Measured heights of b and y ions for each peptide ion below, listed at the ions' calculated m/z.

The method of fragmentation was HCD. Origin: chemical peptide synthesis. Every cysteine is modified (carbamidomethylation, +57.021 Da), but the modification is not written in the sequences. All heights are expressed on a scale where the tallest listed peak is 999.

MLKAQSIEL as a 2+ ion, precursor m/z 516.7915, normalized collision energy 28
132.102; 973 <y1>
245.132; 315 <b2>
261.145; 500 <y2>
330.181; 158 <b6(2+)>
373.227; 289 <b3>
374.229; 53 <y3>
386.723; 105 <b7(2+)>
444.264; 131 <b4>
451.244; 263 <b8(2+)>
461.261; 53 <y4>
572.323; 368 <b5>
589.319; 26 <y5>
659.354; 815 <b6>
660.356; 237 <y6>
772.439; 999 <b7>
788.451; 762 <y7>
901.481; 762 <b8>

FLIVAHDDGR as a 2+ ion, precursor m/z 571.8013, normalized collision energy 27
175.119; 100 <y1>
232.140; 390 <y2>
261.160; 999 <b2>
300.130; 90 <y5(2+)>
335.649; 160 <y6(2+)>
347.167; 110 <y3>
374.244; 480 <b3>
385.183; 360 <y7(2+)>
441.725; 869 <y8(2+)>
462.194; 140 <y4>
473.312; 100 <b4>
498.267; 250 <y9(2+)>
544.349; 50 <b5>
599.253; 559 <y5>
670.290; 939 <y6>
681.408; 40 <b6>
769.359; 829 <y7>
796.435; 40 <b7>
882.443; 529 <y8>
911.462; 150 <b8>
995.527; 40 <y9>

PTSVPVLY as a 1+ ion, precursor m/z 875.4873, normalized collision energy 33
182.081; 50 <y1>
199.108; 170 <b2>
286.140; 400 <b3>
295.165; 549 <y2>
385.208; 320 <b4>
394.234; 30 <y3>
482.261; 120 <b5>
491.286; 999 <y4>
581.329; 90 <b6>
590.355; 40 <y5>
694.413; 60 <b7>

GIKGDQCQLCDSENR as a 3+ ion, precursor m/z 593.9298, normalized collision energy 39
171.113; 80 <b2>
175.119; 240 <y1>
289.162; 380 <y2>
300.161; 130 <b6(2+)>
380.176; 40 <b7(2+)>
418.204; 50 <y3>
471.256; 150 <b5>
505.237; 759 <y4>
599.315; 250 <b6>
620.263; 559 <y5>
759.345; 120 <b7>
780.294; 999 <y6>
887.404; 100 <b8>
893.378; 470 <y7>
1021.437; 30 <y8>

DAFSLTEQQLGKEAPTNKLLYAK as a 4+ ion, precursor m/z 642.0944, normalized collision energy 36
147.113; 764 <y1>
187.071; 999 <b2>
218.150; 411 <y2>
334.140; 411 <b3>
368.242; 39 <y6(2+)>
381.213; 333 <y3>
421.172; 137 <b4>
425.263; 20 <y7(2+)>
494.297; 196 <y4>
524.313; 431 <y9(2+)>
559.832; 196 <y10(2+)>
601.344; 59 <y16(3+)>
607.381; 176 <y5>
624.353; 59 <y11(2+)>
644.358; 98 <y17(3+)>
678.041; 313 <y18(3+)>
688.401; 78 <y12(2+)>
715.735; 157 <y19(3+)>
716.912; 274 <y13(2+)>
735.476; 59 <y6>
744.746; 137 <y20(3+)>
773.454; 196 <y14(2+)>
793.769; 39 <y21(3+)>
837.483; 157 <y15(2+)>
849.519; 78 <y7>
901.512; 255 <y16(2+)>
950.567; 78 <y8>
966.033; 157 <y17(2+)>
1016.557; 353 <y18(2+)>
1047.620; 294 <y9>
1118.657; 78 <y10>
1247.699; 39 <y11>

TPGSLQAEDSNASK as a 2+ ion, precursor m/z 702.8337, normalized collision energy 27
147.113; 50 <y1>
199.108; 110 <b2>
234.145; 130 <y2>
256.129; 70 <b3>
305.182; 50 <y3>
343.161; 130 <b4>
419.225; 30 <y4>
456.245; 120 <b5>
475.215; 10 <y9(2+)>
506.257; 160 <y5>
531.757; 20 <y10(2+)>
584.304; 110 <b6>
603.784; 30 <y12(2+)>
621.284; 110 <y6>
652.310; 999 <y13(2+)>
655.341; 60 <b7>
750.326; 180 <y7>
784.384; 50 <b8>
821.364; 420 <y8>
899.411; 80 <b9>
949.422; 330 <y9>
986.443; 20 <b10>
1062.506; 190 <y10>
1100.485; 20 <b11>
1149.538; 100 <y11>
1171.523; 40 <b12>
1206.560; 240 <y12>
1258.555; 20 <b13>
1303.612; 20 <y13>

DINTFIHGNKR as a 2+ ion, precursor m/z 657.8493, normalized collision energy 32
175.119; 400 <y1>
229.118; 250 <b2>
306.172; 60 <y5(2+)>
343.161; 180 <b3>
362.714; 50 <y6(2+)>
417.257; 60 <y3>
436.248; 70 <y7(2+)>
444.209; 250 <b4>
474.278; 450 <y4>
486.772; 210 <y8(2+)>
543.794; 450 <y9(2+)>
600.336; 220 <y10(2+)>
611.337; 999 <y5>
724.421; 629 <y6>
871.490; 420 <y7>
972.537; 190 <y8>
1086.580; 340 <y9>
1140.580; 70 <b10>

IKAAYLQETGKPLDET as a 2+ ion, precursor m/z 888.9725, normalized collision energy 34
120.066; 70 <y1>
242.186; 410 <b2>
313.223; 310 <b3>
364.135; 30 <y3>
384.261; 150 <b4>
547.324; 310 <b5>
574.272; 999 <y5>
660.408; 160 <b6>
702.367; 170 <y6>
759.388; 200 <y7>
788.466; 60 <b7>
832.430; 110 <y15(2+)>
860.436; 200 <y8>
917.509; 90 <b8>
989.479; 180 <y9>
1018.557; 80 <b9>
1075.578; 50 <b10>
1117.537; 130 <y10>
1203.673; 110 <b11>
1230.621; 170 <y11>
1393.685; 140 <y12>
1464.722; 80 <y13>
1535.759; 130 <y14>

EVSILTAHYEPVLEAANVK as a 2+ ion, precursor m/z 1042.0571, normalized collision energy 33
147.113; 310 <y1>
229.118; 220 <b2>
246.181; 380 <y2>
316.150; 490 <b3>
360.224; 509 <y3>
429.234; 280 <b4>
431.261; 410 <y4>
502.298; 569 <y5>
542.318; 150 <b5>
572.288; 20 <b10(2+)>
620.814; 190 <b11(2+)>
631.341; 280 <y6>
643.366; 100 <b6>
670.348; 150 <b12(2+)>
685.359; 330 <y12(2+)>
714.403; 80 <b7>
720.878; 150 <y13(2+)>
726.890; 180 <b13(2+)>
744.425; 260 <y7>
771.402; 170 <y14(2+)>
791.412; 260 <b14(2+)>
826.930; 170 <b15(2+)>
827.944; 300 <y15(2+)>
843.493; 40 <y8>
851.462; 440 <b8>
862.449; 30 <b16(2+)>
884.486; 100 <y16(2+)>
928.002; 270 <y17(2+)>
940.546; 999 <y9>
969.004; 80 <b18(2+)>
977.536; 170 <y18(2+)>
1014.525; 340 <b9>
1069.589; 579 <y10>
1143.568; 759 <b10>
1232.652; 809 <y11>
1339.689; 370 <b12>
1369.711; 669 <y12>
1440.748; 290 <y13>
1452.773; 170 <b13>
1541.796; 310 <y14>
1581.816; 120 <b14>
1652.853; 60 <b15>
1654.880; 90 <y15>
1723.890; 20 <b16>

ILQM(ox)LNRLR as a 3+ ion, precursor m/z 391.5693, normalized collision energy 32
175.119; 888 <y1>
227.175; 166 <b2>
279.677; 55 <y4(2+)>
288.203; 222 <y2>
336.219; 278 <y5(2+)>
409.737; 278 <y6(2+)>
473.766; 999 <y7(2+)>
530.308; 999 <y8(2+)>
558.347; 55 <y4>
671.431; 111 <y5>